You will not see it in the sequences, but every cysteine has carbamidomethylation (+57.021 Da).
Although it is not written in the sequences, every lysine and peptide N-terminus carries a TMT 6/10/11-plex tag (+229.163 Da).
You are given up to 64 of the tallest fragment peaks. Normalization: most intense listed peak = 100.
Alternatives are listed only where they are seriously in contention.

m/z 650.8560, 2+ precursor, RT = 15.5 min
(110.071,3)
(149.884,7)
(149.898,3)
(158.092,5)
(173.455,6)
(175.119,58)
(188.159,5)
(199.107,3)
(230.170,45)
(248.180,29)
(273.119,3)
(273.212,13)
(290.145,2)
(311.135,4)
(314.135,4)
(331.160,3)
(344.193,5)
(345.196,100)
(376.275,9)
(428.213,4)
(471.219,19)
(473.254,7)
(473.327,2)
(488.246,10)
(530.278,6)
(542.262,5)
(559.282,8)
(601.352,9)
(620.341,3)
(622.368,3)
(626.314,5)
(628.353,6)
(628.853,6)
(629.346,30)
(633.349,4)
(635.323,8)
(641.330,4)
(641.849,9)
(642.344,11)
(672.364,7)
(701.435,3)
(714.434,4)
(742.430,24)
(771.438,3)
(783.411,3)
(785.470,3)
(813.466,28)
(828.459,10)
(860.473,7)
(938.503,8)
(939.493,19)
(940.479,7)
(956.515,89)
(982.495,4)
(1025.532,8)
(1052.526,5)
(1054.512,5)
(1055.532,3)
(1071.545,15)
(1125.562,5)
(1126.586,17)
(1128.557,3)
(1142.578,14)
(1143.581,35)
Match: N[Deamidated]QGVIAPTDR
Est. probability: 99%
Other possibilities: none found
Precursor error: -0.9 ppm
Matched intensity: 69%
Backbone bonds with an ion: 8 of 9
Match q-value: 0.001
Residues whose order the peaks leave open: P7-T8
Explained peaks: 345.196 b1 | 956.515 y9 | 175.119 y1 | 230.170 tag ion | 629.346 b4 | 813.466 b6 | 742.430 b5 | 471.219 y4-17 | 939.493 y9-17 | 1126.586 b9 | 642.344 precursor-17^2+ | 488.246 y4 | 828.459 y8 | 641.849 precursor-18^2+ | 601.352 a4 | 559.282 y5 | 938.503 y9-18 | 672.364 y6 | 473.254 b2 | 530.278 b3 | 542.262 y5-17 | 158.092 y1-17 | 714.434 a5 | 314.135 int(PTD) | 785.470 a6 | 199.107 int(PT) | 771.438 y7 | 273.119 y2-17 | 290.145 y2

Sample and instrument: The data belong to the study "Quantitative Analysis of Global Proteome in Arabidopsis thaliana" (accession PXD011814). Derived from Arabidopsis thaliana. Sample conditions: material: seedling. Protein digestion was performed with trypsin. The instrument in this experiment was Q Exactive; ions were fragmented by HCD.